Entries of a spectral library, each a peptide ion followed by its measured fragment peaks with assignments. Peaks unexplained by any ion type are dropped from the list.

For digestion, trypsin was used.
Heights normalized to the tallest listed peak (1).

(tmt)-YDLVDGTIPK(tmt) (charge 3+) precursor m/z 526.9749
145.059:0.06 <internal DG-CO>
173.055:0.04 <internal DG>
230.169:0.40 <cleaved tag>
376.273:0.05 <y1>
393.238:0.11 <b1>
473.326:1.00 <y2>
508.257:0.56 <b2>
593.349:0.12 <a3>
603.325:0.04 <b3-H2O>
621.341:0.74 <b3>
692.414:0.10 <a4>
702.398:0.03 <b4-H2O>
720.407:0.18 <b4>
744.483:0.04 <y5>
835.440:0.23 <b5>
892.458:0.21 <b6>
975.494:0.21 <b7-H2O>
993.518:0.04 <b7>
Estimated confidence: 0.99